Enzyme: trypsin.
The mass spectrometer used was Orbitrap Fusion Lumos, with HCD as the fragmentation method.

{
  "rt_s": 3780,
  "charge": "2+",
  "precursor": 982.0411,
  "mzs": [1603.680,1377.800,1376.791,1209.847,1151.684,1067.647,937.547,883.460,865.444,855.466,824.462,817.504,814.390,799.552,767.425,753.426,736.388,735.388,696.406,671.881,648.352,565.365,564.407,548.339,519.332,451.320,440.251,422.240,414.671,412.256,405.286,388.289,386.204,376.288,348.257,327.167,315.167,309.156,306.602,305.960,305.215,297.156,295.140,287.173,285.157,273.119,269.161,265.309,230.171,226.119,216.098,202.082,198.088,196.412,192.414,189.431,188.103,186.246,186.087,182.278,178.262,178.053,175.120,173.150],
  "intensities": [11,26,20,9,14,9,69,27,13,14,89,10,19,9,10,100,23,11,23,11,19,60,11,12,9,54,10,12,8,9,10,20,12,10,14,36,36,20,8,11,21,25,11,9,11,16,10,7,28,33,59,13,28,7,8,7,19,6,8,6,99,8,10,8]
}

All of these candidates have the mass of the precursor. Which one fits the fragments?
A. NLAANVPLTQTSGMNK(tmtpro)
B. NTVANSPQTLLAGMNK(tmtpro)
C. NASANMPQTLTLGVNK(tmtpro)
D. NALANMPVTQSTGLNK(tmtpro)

NTVANSPQTLLAGMNK(tmtpro), option B. The counts of b and y ions that match are 4 for A, 11 for B, 5 for C and 3 for D.

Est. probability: 90%
Assigned peaks: 186.087 int. AN; 188.103 a2; 198.088 b2-H2O; 202.082 int. NS; 216.098 b2; 226.119 int. PQ; 273.119 int. ANS; 285.157 int. VAN; 287.173 a3; 297.156 b3-H2O; 305.215 tag ion; 309.156 int. PQT-H2O; 315.167 b3; 327.167 int. PQT; 386.204 b4; 440.251 int. PQTL; 451.320 y1; 548.339 y2-NH3; 565.365 y2; 696.406 y3; 753.426 y4; 824.462 y5; 937.547 y6; 1151.684 y8; 1376.791 y10; 1377.800 y10 isotope